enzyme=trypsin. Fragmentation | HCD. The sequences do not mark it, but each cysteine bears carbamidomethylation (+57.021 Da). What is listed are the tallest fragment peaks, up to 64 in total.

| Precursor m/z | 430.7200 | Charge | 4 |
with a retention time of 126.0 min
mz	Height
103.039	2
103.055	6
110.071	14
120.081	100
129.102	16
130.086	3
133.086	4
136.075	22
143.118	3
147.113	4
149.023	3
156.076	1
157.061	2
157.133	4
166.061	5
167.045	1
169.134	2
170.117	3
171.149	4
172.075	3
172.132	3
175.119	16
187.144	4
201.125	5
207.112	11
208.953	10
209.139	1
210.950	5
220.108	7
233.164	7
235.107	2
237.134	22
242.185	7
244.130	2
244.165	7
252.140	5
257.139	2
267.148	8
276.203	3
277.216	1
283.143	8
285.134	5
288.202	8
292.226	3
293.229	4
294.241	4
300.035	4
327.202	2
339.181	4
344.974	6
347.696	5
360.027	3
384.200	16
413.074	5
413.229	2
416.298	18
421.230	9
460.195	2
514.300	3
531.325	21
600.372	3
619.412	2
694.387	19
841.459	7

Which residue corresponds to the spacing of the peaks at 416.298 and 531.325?
The difference is 115.027, which corresponds to aspartate (D), residue mass 115.027.

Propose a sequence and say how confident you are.
VHFFNSFFYDKLR
Match probability: 99%

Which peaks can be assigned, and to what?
{"120.081": "F immonium", "136.075": "Y immonium", "237.134": "b2", "531.325": "y4", "694.387": "y5", "416.298": "y3", "384.200": "b3", "175.119": "y1", "110.071": "H immonium", "207.112": "int(SF-CO)", "421.230": "y6++", "288.202": "y2", "841.459": "y6", "242.185": "int(KL)", "347.696": "y5++", "285.134": "int(HF)", "339.181": "y5-NH3++", "514.300": "y4-NH3", "244.130": "int(DK)", "257.139": "int(HF-CO)", "235.107": "int(SF)", "209.139": "a2"}

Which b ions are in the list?
b2 and b3.